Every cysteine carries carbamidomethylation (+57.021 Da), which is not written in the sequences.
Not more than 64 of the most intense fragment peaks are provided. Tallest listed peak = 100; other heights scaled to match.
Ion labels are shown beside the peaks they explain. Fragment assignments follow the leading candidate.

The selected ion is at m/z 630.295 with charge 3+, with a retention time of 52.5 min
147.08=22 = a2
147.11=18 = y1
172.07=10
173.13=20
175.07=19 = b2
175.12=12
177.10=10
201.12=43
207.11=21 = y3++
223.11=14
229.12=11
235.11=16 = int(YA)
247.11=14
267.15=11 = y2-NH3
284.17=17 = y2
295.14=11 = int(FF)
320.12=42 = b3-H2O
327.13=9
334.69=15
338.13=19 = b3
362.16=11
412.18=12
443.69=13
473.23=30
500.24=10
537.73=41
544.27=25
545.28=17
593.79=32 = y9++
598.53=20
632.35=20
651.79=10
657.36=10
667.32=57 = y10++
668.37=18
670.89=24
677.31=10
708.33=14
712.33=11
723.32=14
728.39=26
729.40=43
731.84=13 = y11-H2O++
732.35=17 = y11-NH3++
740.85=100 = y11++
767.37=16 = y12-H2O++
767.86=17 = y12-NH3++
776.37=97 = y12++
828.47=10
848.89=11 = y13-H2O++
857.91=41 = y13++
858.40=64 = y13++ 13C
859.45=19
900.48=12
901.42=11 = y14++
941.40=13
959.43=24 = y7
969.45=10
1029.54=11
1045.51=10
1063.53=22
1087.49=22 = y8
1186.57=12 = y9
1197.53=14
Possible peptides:
1) SSYAFFVQTCREEHK - 0.99
Chemical formula: C83H121N23O26S | Residues the ladder does not order: T9-E12

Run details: Sample organism: Homo sapiens. Which fragmentation method? HCD.